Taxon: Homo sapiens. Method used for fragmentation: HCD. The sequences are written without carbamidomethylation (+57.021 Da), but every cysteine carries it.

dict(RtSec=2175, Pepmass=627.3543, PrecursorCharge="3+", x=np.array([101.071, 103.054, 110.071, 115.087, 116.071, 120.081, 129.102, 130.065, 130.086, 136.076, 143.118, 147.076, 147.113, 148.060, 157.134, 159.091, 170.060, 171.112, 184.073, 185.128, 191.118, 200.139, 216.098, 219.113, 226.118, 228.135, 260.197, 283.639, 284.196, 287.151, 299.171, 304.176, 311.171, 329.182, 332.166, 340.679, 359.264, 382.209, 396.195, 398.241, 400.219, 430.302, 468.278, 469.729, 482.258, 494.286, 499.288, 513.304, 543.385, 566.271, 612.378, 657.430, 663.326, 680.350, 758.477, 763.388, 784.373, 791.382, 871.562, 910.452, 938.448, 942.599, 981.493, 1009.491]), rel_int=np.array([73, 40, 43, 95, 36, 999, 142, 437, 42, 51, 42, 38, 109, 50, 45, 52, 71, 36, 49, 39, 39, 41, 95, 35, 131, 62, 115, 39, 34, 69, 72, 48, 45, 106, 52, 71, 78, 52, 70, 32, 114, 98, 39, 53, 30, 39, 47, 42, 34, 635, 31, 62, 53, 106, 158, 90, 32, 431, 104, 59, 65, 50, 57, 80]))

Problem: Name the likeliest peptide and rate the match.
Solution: FRFDPQFALTNIAVLK (confidence 0.99)

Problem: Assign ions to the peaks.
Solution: y1 = 147.113, y2 = 260.197, y3 = 359.264, y4 = 430.302, y5 = 543.385, y6 = 657.430, y7 = 758.477, y8 = 871.562, y9 = 942.599, b2 = 304.176, b4 = 566.271, b4++ = 283.639, b5 = 663.326, b5++ = 332.166, b6 = 791.382, b6++ = 396.195, b7 = 938.448, b7++ = 469.729, b8 = 1009.491, y1-H2O = 129.102, y1-NH3 = 130.086, b2-NH3 = 287.151, a6 = 763.388, a7 = 910.452, a8 = 981.493, internal AV-CO = 143.118, internal AL-CO = 157.134, internal AV = 171.112, internal AL = 185.128, internal FA-CO = 191.118, internal NI-CO = 200.139, internal TN = 216.098, internal FA = 219.113, internal PQ = 226.118, internal NI = 228.135, internal IAV = 284.196, internal NIA = 299.171, internal LTN-H2O = 311.171, internal LTN = 329.182, internal NIAV = 398.241, internal ALTN = 400.219, Q immonium = 101.071, F immonium = 120.081

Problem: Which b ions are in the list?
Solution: b2, b4, b5, b6, b7 and b8.

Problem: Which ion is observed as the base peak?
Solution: The peak at m/z 120.081 comes from F immonium, that is, the immonium ion of phenylalanine.